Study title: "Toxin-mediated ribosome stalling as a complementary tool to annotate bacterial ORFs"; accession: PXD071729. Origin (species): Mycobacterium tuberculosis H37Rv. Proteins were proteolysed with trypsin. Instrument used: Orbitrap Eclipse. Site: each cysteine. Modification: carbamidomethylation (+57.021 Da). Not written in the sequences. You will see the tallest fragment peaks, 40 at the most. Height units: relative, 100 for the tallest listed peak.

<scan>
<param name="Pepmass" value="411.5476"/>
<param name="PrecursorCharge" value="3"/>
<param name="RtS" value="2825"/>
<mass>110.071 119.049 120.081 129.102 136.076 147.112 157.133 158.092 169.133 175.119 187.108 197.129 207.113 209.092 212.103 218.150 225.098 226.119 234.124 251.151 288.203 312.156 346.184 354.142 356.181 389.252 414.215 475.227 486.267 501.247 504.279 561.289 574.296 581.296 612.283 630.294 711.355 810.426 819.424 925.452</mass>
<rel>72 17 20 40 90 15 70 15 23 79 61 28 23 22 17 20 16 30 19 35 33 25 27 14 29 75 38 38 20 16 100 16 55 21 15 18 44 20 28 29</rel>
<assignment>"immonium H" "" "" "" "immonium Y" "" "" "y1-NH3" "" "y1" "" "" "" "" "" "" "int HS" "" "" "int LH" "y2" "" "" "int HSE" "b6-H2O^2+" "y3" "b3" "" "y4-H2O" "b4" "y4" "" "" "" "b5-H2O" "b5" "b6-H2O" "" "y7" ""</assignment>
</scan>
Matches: {"YLHSEVDTLR": 0.99}
Modifications: none
Calculated monoisotopic mass: 1231.6197 Da
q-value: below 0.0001
Protein's organism: Mycobacterium tuberculosis
Observed mass: 1231.621 Da
Probable second peptide in the scan: ALPNKPVDVHVEGNR (4+, m/z 411.98): 346.184 y3, 475.227 y4, 574.296 y5, 810.426 y7, 925.452 y8